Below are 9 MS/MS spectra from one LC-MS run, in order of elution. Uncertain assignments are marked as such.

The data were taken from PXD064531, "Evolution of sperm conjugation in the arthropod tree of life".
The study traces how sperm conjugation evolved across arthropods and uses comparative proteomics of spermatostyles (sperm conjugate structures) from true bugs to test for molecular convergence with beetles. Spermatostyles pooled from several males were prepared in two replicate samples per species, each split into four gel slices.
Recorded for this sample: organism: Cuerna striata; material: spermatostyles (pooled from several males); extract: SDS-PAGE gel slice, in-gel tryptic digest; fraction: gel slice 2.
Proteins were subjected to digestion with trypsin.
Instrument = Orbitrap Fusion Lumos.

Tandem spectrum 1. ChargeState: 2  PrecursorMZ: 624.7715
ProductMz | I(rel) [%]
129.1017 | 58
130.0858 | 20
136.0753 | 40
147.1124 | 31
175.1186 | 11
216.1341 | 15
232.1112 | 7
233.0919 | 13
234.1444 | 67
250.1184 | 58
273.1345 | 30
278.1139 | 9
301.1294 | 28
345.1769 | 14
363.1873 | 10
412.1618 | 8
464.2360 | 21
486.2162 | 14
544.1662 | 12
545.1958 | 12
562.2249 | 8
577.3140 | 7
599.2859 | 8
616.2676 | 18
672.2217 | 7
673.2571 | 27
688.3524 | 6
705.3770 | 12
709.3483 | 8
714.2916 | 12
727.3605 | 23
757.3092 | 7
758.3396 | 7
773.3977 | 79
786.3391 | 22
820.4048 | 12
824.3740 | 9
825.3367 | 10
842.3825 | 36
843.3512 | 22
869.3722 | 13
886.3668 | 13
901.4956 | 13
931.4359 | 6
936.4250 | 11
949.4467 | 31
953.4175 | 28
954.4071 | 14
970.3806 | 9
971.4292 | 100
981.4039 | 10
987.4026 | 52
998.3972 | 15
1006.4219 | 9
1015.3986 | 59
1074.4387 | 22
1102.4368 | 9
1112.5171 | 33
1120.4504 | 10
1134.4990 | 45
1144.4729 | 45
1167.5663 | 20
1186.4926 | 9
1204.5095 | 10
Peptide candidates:
* NYEDQLTESK plus a sodium ion in place of a proton (+21.982 Da), site not determined, 90%
Matched peaks:
y(1)-H2O	129.1017
y(1)-NH3	130.0858
imm Y	136.0753
y(1)	147.1124
y(2)-H2O	216.1341
y(2)	234.1444
a(2)	250.1184
b(2)	278.1139
y(3)-H2O	345.1769
y(3)	363.1873
y(4)	464.2360
y(8)^2+	486.2162
b(4)	544.1662
y(5)	577.3140
parent-NH3^2+	616.2676
b(5)	672.2217
y(6)-NH3	688.3524
y(6)	705.3770
y(7)-H2O	824.3740
y(7)	842.3825
b(7)	886.3668
y(8)-H2O	953.4175
y(8)-NH3	954.4071
y(8)	971.4292
a(8)	987.4026
b(8)	1015.3986
a(9)	1074.4387
b(9)	1102.4368
y(9)	1134.4990

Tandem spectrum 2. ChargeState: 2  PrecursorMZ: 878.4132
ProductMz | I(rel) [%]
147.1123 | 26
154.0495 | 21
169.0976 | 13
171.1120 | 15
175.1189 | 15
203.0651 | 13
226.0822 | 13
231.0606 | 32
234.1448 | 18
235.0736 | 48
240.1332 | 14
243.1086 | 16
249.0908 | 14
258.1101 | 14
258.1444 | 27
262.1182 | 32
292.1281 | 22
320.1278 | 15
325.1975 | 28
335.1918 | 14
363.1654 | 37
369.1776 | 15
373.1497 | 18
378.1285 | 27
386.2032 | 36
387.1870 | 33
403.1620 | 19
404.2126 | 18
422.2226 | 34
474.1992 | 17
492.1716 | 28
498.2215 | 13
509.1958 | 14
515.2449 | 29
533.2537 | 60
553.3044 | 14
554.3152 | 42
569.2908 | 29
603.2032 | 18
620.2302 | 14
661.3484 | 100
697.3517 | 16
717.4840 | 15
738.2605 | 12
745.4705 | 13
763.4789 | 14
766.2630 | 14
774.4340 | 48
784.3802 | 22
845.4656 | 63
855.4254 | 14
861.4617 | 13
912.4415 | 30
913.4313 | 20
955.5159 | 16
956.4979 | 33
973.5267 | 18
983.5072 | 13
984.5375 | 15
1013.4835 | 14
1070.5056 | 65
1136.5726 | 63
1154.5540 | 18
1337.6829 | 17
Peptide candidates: no confident match

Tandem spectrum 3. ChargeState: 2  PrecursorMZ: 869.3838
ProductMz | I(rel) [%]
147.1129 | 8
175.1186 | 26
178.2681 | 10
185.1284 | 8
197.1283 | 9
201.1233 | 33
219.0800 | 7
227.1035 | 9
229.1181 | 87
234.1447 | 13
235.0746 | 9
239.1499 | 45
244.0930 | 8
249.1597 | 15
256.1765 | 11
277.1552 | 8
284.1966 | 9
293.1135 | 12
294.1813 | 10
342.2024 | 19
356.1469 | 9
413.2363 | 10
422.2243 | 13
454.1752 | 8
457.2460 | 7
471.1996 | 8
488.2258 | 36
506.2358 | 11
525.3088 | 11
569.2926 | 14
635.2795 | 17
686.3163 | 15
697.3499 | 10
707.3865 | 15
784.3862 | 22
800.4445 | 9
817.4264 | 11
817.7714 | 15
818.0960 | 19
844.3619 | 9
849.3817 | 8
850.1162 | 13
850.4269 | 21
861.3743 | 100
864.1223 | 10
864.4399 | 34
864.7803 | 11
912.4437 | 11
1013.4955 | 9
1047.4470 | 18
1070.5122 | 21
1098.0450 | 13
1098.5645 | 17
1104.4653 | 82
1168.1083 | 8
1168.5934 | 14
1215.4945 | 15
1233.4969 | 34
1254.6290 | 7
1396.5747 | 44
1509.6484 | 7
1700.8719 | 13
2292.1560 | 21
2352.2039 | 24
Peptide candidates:
* VELYEGGEPEEW[Oxidation]ER, 75%
* something unlisted, 25%
Matched peaks:
y(1)	175.1186
a(2)	201.1233
int EP	227.1035
b(2)	229.1181
int EGG	244.0930
int LY-CO	249.1597
int LY	277.1552
int YE	293.1135
b(3)	342.2024
int EPE	356.1469
y(3)-H2O	488.2258
y(3)	506.2358
y(4)	635.2795
y(6)	861.3743
y(8)	1047.4470
y(9)	1104.4653
y(10)-H2O	1215.4945
y(10)	1233.4969
y(11)	1396.5747
y(12)	1509.6484

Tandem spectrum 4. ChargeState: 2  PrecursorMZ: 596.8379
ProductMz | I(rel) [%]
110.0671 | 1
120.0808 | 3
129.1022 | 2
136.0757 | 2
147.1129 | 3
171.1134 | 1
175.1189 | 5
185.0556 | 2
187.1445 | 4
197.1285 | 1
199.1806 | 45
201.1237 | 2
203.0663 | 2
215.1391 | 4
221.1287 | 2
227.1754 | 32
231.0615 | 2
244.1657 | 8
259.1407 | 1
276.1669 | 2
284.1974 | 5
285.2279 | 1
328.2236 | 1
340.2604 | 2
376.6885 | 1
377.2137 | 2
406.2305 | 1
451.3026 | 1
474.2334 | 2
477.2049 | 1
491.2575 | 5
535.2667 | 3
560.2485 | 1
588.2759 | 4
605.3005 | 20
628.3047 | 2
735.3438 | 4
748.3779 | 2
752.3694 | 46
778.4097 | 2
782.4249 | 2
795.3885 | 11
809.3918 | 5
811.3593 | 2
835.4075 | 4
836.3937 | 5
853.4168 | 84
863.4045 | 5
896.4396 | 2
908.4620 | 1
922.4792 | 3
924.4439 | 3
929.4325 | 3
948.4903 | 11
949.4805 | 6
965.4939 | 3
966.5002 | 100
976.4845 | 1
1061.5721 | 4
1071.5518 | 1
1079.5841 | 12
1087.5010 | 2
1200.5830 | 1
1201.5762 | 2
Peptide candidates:
* LLLTFNNTSR[Methyl], 55%
* something unlisted, 45%
Matched peaks:
imm F	120.0808
int LT-CO	187.1445
int LT-H2O	197.1285
a(2)	199.1806
int LT	215.1391
b(2)	227.1754
y(2)-NH3	259.1407
y(2)	276.1669
int LLT	328.2236
b(3)	340.2604
y(6)^2+	376.6885
y(3)	377.2137
y(4)-NH3	474.2334
y(4)	491.2575
y(5)-NH3	588.2759
y(5)	605.3005
y(6)-NH3	735.3438
y(6)	752.3694
y(7)-H2O	835.4075
y(7)-NH3	836.3937
y(7)	853.4168
y(8)-H2O	948.4903
y(8)-NH3	949.4805
y(8)	966.5002
y(9)-H2O	1061.5721
y(9)	1079.5841

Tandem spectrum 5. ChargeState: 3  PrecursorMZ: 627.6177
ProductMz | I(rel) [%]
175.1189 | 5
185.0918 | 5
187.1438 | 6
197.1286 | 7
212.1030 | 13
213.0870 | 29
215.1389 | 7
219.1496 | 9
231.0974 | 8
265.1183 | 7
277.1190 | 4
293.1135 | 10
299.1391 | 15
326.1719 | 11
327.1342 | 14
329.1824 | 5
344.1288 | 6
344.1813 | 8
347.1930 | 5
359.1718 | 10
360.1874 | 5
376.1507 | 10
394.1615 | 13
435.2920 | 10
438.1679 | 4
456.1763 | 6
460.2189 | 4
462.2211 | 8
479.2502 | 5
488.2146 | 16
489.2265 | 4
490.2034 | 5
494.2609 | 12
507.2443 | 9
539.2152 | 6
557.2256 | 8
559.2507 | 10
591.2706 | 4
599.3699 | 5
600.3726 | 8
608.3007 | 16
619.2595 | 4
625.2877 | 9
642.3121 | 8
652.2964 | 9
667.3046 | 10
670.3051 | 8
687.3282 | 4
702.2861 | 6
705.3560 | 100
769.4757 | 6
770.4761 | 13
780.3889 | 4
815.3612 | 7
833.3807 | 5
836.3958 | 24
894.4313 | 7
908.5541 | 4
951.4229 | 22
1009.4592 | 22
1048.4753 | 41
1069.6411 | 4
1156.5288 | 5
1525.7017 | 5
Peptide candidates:
* LSE[Methyl]YYYPDMPNFEAK, 35%
* something unlisted, 65%
Matched peaks:
int PD-CO	185.0918
int PN	212.1030
int PD	213.0870
int SE[Methyl]	231.0974
int FE	277.1190
int YY-CO	299.1391
b(3)-H2O	326.1719
int YY	327.1342
y(3)-H2O	329.1824
int PDM	344.1288
b(3)	344.1813
y(3)	347.1930
int PNF	359.1718
int YPD	376.1507
int SE[Methyl]Y	394.1615
a(4)	479.2502
int PNFE	488.2146
y(4)	494.2609
b(4)	507.2443
int YYPD	539.2152
int SE[Methyl]YY	557.2256
int PNFEA	559.2507
y(5)-NH3	591.2706
y(5)	608.3007
a(5)	642.3121
b(5)-H2O	652.2964
b(5)	670.3051
int PDMPNF	702.2861
y(6)	705.3560
b(6)-H2O	815.3612
y(7)	836.3958
y(8)	951.4229
y(9)	1048.4753

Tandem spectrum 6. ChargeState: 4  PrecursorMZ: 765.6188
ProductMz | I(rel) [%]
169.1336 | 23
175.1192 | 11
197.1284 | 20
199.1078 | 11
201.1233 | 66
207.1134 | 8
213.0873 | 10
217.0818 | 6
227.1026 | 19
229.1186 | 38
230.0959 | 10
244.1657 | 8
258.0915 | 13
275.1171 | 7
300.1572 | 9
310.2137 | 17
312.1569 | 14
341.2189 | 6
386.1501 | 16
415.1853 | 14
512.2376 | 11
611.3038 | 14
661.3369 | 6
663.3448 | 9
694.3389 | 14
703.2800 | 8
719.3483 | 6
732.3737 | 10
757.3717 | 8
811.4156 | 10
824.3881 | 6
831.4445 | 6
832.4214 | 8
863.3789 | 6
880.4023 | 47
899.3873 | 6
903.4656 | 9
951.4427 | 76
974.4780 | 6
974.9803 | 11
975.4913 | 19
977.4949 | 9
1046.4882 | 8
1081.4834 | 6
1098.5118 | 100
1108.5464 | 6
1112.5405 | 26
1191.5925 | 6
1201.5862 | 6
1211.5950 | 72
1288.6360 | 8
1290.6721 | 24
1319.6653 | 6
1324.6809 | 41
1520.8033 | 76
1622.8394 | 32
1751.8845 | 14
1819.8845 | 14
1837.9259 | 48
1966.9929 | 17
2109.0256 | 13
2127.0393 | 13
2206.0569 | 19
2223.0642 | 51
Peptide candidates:
* DLADPVPEPC[Carbamidomethyl]QSETPVLLFAGEH[Carbamidomethyl]TSHR, 35%
* DLADPVPEPC[Carbamidomethyl]QSETPVLLFAGEHTSH[Carbamidomethyl]R, 35%
* something unlisted, 30%
Matched peaks (top candidate):
int PV-CO	169.1336
y(1)	175.1192
int PV	197.1284
int TP	199.1078
a(2)	201.1233
int DP	213.0873
int SE	217.0818
int PE	227.1026
b(2)	229.1186
int PC[Carbamidomethyl]-CO	230.0959
int PC[Carbamidomethyl]	258.0915
b(3)	300.1572
int PVL	310.2137
int DPV	312.1569
int PC[Carbamidomethyl]Q	386.1501
b(4)	415.1853
b(5)	512.2376
b(6)	611.3038
y(5)	694.3389
y(7)-NH3	863.3789
y(7)	880.4023
y(8)	951.4427
y(17)-NH3^2+	974.9803
y(9)-NH3	1081.4834
y(9)	1098.5118
y(10)	1211.5950
y(11)	1324.6809
y(13)	1520.8033
y(16)	1837.9259
b(19)	2109.0256
y(19)-NH3	2206.0569
y(19)	2223.0642

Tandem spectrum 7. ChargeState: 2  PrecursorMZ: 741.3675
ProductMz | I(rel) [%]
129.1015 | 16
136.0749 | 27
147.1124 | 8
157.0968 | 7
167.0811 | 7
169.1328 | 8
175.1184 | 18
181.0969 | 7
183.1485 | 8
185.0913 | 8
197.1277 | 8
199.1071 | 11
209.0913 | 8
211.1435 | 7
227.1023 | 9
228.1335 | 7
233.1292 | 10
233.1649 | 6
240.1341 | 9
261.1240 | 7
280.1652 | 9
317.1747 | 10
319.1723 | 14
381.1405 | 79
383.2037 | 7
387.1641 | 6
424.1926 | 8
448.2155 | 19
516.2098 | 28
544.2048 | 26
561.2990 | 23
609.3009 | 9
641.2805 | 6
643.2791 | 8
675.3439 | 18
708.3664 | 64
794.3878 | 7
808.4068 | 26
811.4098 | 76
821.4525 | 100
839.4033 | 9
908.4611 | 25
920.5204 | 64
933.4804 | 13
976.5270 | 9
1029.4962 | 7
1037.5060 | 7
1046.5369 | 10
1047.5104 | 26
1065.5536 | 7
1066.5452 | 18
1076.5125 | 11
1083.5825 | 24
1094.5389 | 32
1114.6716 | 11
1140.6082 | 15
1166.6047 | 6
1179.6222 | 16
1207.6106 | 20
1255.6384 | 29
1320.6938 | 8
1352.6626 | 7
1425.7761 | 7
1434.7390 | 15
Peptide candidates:
* EPN[Deamidated]GYVLFIESGR, 99%
Matched peaks:
imm Y	136.0749
y(1)	175.1184
a(2)	199.1071
b(2)-H2O	209.0913
b(2)	227.1023
y(3)	319.1723
b(4)-H2O	381.1405
y(4)	448.2155
b(5)-H2O	544.2048
y(5)	561.2990
y(6)	708.3664
y(7)	821.4525
y(8)	920.5204
y(9)	1083.5825
y(10)	1140.6082
y(11)	1255.6384

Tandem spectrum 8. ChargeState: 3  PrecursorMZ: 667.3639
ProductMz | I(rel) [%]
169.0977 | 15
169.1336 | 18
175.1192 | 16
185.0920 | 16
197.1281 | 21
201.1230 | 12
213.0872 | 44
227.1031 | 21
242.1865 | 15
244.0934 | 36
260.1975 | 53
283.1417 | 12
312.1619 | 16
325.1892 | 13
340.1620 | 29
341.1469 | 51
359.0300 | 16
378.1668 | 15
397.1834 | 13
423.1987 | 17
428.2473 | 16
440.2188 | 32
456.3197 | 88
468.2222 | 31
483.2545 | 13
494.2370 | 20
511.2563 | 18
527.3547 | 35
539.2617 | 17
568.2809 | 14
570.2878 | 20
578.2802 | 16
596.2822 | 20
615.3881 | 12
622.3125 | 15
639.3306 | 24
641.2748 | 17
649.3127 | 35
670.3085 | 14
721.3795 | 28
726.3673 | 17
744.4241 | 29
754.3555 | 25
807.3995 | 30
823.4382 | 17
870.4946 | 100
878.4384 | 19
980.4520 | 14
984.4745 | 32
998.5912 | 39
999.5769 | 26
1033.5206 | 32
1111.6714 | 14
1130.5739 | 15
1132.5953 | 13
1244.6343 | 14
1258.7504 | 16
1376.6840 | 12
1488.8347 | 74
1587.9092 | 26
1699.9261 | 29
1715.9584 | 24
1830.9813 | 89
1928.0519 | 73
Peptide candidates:
* APDQVTEFLKDEVAPVLK isolated at M+1, 99%
Matched peaks:
b(2)	169.0977
int PV-CO	169.1336
int PD-CO	185.0920
int PV	197.1281
int VT	201.1230
int PD	213.0872
y(2)-H2O	242.1865
int DQ	244.0934
y(2)	260.1975
int PDQ	341.1469
int TEF	378.1668
int PDQV	440.2188
y(4)	456.3197
a(5)	483.2545
b(5)	511.2563
y(5)	527.3547
int PDQVTE	670.3085
y(8)	870.4946
b(9)-NH3	984.4745
y(9)	998.5912
y(10)	1111.6714
b(11)	1244.6343
y(11)	1258.7504
y(13)	1488.8347
y(14)	1587.9092
y(15)	1715.9584
y(16)	1830.9813
y(17)	1928.0519

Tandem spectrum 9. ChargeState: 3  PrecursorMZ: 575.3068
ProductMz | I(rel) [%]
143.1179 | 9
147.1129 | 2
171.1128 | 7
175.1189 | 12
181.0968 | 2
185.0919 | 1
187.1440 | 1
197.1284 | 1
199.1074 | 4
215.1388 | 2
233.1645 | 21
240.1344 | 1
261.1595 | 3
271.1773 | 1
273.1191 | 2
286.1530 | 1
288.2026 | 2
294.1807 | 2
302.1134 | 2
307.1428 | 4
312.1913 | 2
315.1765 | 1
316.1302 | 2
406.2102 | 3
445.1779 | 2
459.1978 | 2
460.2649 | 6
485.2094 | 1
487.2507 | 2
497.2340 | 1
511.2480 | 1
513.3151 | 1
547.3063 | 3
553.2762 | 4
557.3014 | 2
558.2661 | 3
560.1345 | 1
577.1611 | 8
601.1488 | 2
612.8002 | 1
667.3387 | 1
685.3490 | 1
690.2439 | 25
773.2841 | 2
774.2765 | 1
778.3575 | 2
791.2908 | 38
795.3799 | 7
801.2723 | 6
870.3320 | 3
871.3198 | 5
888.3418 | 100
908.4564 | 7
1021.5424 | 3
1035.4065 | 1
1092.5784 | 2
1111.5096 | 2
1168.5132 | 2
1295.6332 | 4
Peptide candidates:
* GISATTTALLNQFVC[Carbamidomethyl]K, 99%
Matched peaks:
a(2)	143.1179
y(1)	147.1129
b(2)	171.1128
b(3)-H2O	240.1344
y(2)	307.1428
y(3)	406.2102
y(4)	553.2762
b(8)-H2O	685.3490
y(6)-NH3	778.3575
y(6)	795.3799
y(7)	908.4564
y(8)	1021.5424
y(9)	1092.5784